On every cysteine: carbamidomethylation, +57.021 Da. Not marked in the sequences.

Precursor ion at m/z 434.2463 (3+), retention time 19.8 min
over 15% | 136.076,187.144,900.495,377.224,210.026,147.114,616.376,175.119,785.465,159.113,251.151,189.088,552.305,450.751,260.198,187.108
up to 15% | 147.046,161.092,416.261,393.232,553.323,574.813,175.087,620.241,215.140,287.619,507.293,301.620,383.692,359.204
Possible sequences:
1. VSTLDGTLRPNK (probable, 90%)
Calculated mass: 1299.7147 Da | Precursor mass error: +1.8 ppm | Share of listed intensity explained: 25% | Bond coverage: 5 of 11 | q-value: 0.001 | Neutral mass: 1299.717 Da | Order not fixed by the main ion series: V1-S2, G6-N11
Fragment ions:
| m/z | ion |
|---|---|
| 147.114 | y1 |
| 785.465 | y7 |
| 900.495 | y8 |
| 450.751 | y8^2 |
| 507.293 | y9^2 |
| 187.108 | b2 |
| 159.113 | a2 |

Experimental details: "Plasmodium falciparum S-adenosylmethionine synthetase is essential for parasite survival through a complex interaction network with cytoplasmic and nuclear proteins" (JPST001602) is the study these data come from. Sample details: organism: Plasmodium falciparum; strain: NF54; extract: streptavidin pull-down of biotinylated proteins; method: nanoLC-MS/MS Orbitrap Exploris 480 DDA positive mode. Proteolysis: trypsin. Ions fragmented via HCD.